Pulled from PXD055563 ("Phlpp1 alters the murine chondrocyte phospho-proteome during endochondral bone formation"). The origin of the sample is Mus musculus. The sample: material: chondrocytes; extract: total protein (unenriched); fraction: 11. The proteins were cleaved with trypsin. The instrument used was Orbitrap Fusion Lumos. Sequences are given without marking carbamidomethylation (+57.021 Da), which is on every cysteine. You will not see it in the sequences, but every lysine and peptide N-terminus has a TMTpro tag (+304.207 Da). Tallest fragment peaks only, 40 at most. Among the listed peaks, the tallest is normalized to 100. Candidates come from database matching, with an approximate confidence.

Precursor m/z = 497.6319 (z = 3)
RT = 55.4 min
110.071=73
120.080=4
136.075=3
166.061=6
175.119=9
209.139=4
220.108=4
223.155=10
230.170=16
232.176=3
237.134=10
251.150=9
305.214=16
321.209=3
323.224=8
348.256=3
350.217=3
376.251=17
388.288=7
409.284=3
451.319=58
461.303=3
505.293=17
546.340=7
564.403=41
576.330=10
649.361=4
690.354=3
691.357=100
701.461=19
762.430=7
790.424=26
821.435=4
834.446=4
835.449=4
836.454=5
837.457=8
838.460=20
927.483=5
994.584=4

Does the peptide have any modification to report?
No, none.

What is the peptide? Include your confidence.
AEADVHLK (near certain, 99%)

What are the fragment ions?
[(691.357, "b4"), (110.071, "Imm-H"), (451.319, "y1"), (564.403, "y2"), (790.424, "b5"), (701.461, "y3"), (505.293, "b2"), (376.251, "b1"), (305.214, "tag ion"), (237.134, "internal VH"), (223.155, "internal HL-CO"), (576.330, "b3"), (251.150, "internal HL"), (762.430, "a5"), (927.483, "b6"), (209.139, "internal VH-CO"), (348.256, "a1"), (350.217, "internal VHL")]

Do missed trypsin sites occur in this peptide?
No missed cleavages.

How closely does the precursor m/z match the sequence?
Using the theoretical m/z of 497.6323, one obtains an error of -0.7 ppm.

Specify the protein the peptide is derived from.
Microtubule-associated protein 1B (Map1b, P14873), residues 977 to 984.

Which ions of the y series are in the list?
y1, y2 and y3.